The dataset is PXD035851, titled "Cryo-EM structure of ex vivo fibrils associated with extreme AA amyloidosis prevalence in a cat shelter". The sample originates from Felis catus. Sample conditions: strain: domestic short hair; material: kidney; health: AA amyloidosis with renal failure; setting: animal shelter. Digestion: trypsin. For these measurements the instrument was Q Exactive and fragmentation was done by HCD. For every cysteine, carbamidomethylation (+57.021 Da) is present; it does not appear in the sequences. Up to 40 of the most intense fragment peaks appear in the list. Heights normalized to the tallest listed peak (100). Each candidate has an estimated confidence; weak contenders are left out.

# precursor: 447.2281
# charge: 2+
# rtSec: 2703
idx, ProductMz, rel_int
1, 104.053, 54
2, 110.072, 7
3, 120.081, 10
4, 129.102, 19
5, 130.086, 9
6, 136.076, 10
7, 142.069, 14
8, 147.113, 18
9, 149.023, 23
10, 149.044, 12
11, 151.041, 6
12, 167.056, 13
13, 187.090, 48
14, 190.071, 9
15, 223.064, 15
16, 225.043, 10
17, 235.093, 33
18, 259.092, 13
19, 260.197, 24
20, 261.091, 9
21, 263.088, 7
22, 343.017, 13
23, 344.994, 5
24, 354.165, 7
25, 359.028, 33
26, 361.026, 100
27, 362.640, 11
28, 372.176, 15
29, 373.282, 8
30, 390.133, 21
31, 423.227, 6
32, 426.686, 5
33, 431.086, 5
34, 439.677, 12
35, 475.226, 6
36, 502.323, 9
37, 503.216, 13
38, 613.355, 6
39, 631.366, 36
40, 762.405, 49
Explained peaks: 104.05 = M immonium, 129.10 = y1-H2O, 130.09 = y1-NH3, 147.11 = y1, 235.09 = a2, 260.20 = y2, 263.09 = b2, 354.17 = internal EEI-H2O, 372.18 = internal EEI, 373.28 = y3, 390.13 = internal MEE, 502.32 = y4, 503.22 = internal MEEI, 613.36 = y5-H2O, 631.37 = y5, 762.41 = y6
Candidates:
#1 MMEEILK	99%
Molecular formula: C38H68N8O12S2
Precursor error: +2.1 ppm
Explained intensity: 45%
Backbone bonds with an ion: 6 of 6
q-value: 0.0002
Protein's organism: Felis catus
Neutral mass: 892.442 Da
Residues the ladder does not order: none